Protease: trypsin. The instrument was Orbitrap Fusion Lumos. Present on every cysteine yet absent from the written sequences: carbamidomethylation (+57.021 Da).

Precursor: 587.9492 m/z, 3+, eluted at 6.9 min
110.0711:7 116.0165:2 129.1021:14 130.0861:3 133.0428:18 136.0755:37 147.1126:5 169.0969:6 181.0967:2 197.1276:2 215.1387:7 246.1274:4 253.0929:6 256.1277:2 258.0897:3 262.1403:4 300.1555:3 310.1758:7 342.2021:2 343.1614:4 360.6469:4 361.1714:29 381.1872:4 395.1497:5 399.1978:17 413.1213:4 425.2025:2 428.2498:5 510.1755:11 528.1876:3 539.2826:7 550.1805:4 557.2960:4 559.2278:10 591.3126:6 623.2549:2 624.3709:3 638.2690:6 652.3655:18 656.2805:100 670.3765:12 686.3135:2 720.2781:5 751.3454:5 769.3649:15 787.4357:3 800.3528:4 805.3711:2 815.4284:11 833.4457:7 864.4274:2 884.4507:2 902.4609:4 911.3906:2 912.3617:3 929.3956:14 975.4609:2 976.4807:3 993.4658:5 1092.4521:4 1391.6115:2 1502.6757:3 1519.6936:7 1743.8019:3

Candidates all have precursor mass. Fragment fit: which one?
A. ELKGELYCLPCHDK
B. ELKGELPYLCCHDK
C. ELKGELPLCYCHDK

Answer: A, ELKGELYCLPCHDK. The number of matched b and y ions is 15 for A, 10 for B and 10 for C.

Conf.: 99%
Fragment ions: y(1) = 147.1126; y(2) = 262.1403; y(3) = 399.1978; y(4) = 559.2278; y(5) = 656.2805; y(6) = 769.3649; y(7) = 929.3956; y(8) = 1092.4521; y(11) = 1391.6115; y(12) = 1519.6936; b(4) = 428.2498; b(5) = 557.2960; b(6) = 670.3765; b(7) = 833.4457; b(8) = 993.4658; y(1)-H2O = 129.1021; y(1)-NH3 = 130.0861; y(3)-H2O = 381.1872; y(5)-H2O = 638.2690; y(7)-H2O = 911.3906; y(7)-NH3 = 912.3617; y(12)-NH3 = 1502.6757; b(5)-H2O = 539.2826; b(6)-H2O = 652.3655; b(7)-H2O = 815.4284; b(8)-H2O = 975.4609; a(2) = 215.1387; int HD = 253.0929; int PC = 258.0897; int GEL = 300.1555; int PCH = 395.1497; int CHD = 413.1213; int PCHD = 510.1755; imm(H) = 110.0711; imm(C(cam)) = 133.0428; imm(Y) = 136.0755